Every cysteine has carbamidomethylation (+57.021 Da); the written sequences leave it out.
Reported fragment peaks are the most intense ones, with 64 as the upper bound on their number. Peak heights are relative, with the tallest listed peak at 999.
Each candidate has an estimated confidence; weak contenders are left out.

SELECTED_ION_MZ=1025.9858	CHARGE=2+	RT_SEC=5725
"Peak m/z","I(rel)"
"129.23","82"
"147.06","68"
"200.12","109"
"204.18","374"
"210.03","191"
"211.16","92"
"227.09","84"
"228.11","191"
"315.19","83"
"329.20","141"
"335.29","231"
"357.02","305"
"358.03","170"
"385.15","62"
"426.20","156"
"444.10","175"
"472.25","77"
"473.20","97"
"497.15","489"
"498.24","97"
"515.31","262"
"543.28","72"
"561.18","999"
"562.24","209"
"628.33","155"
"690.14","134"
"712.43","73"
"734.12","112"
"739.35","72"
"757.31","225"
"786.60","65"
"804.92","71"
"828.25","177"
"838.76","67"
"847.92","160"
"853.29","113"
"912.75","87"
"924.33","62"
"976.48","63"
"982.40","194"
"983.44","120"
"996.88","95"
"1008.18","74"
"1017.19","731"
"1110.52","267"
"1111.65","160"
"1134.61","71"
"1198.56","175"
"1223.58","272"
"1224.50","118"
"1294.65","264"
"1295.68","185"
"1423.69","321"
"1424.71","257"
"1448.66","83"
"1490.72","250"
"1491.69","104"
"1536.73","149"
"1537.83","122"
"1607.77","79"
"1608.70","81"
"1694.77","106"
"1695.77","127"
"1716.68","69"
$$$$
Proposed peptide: (+42.01)-NAESAIEALKEYEPEMGK
P(correct): 85%
Mods: acetylation on the N-terminus
Elemental formula: C88H139N21O33S
Share of listed intensity explained: 85%
Peak labels:
  147.06 y1+
  200.12 a2+
  204.18 y2+
  210.03 b2-H2O+
  228.11 b2+
  329.20 a3+
  335.29 y3+
  357.02 b3+
  426.20 b4-H2O+
  444.10 b4+
  497.15 b5-H2O+
  515.31 b5+
  543.28 y5-H2O+
  561.18 y5+
  562.24 y5+ isotope
  628.33 b6+
  712.43 y12++
  739.35 b7-H2O+
  757.31 b7+
  828.25 b8+
  838.76 y15-H2O++
  847.92 y15++
  853.29 y7+
  912.75 y16++
  982.40 y8+
  983.44 y8+ isotope
  1017.19 precursor-H2O++
  1110.52 y9+
  1111.65 y9+ isotope
  1198.56 b11+
  1223.58 y10+
  1224.50 y10+ isotope
  1294.65 y11+
  1295.68 y11+ isotope
  1423.69 y12+
  1424.71 y12+ isotope
  1490.72 b13+
  1491.69 b13+ isotope
  1536.73 y13+
  1537.83 y13+ isotope
  1607.77 y14+
  1608.70 y14+ isotope
  1694.77 y15+
  1695.77 y15+ isotope
  1716.68 b15+

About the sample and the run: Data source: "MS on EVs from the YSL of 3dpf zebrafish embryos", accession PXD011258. Origin (species): Danio rerio. Recorded for this sample: material: extracellular vesicles. enzyme=trypsin. The mass spectrometer used was LTQ Orbitrap, with HCD as the fragmentation method. Fragment m/z values are accurate only to about 0.5.